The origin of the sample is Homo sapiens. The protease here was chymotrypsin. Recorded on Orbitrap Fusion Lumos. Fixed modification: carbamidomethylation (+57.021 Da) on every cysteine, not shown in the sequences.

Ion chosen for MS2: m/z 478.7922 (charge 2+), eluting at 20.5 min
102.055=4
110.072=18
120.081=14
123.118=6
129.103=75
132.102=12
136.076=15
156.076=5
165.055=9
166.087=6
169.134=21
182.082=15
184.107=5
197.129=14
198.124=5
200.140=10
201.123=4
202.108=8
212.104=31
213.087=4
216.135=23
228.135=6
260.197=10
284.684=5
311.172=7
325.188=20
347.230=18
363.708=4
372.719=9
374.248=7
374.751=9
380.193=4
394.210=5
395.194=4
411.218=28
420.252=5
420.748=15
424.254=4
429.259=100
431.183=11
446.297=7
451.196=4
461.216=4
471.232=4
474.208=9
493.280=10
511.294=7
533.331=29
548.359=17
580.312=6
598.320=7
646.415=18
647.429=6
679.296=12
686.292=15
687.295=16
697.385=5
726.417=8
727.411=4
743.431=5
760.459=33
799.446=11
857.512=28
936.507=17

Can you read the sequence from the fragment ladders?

Precursor (2+) at m/z 478.7922: neutral mass 955.570 Da.

The y series is read from the C-terminus and starts from water plus a proton (19.018):
y1 132.102: +113.084 = L/I
y2 260.197: +128.095 = K
y3 347.230: +87.033 = S
y4 446.297: +99.067 = V
y5 533.331: +87.034 = S
y6 646.415: +113.084 = L/I
y7 760.459: +114.044 = N
y8 857.512: +97.053 = P
How far from the last y ion to MH+? 99.07 = V

b series | from N-terminus | start H+ (1.007):
b2 197.129: +196.122 = possibly P + V
b3 311.172: +114.043 = N
b4 424.254: +113.082 = L/I
b5 511.294: +87.040 = S
b ion 697.385: +186.091 = possibly W, or S + V
Going from the last b ion to the whole peptide (MH+ minus water): 241.18 = possibly K + L/I

matched_peptide = VPNLSVSKL; calculated_mass = 955.570 Da. Caveat: nothing in these steps tells L from I.

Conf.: 99%
Peak identities: 132.102 -> y1+ | 260.197 -> y2+ | 347.230 -> y3+ | 446.297 -> y4+ | 533.331 -> y5+ | 646.415 -> y6+ | 760.459 -> y7+ | 857.512 -> y8+ | 429.259 -> y8++ | 197.129 -> b2+ | 311.172 -> b3+ | 424.254 -> b4+ | 511.294 -> b5+ | 697.385 -> b7+ | 743.431 -> y7-NH3+ | 420.252 -> y8-H2O++ | 420.748 -> y8-NH3++ | 493.280 -> b5-H2O+ | 169.134 -> a2+ | 184.107 -> int. PN-CO | 198.124 -> int. SK-H2O | 200.140 -> int. NL-CO | 201.123 -> int. LS | 212.104 -> int. PN | 216.135 -> int. SK | 228.135 -> int. NL | 325.188 -> int. PNL | 598.320 -> int. PNLSVS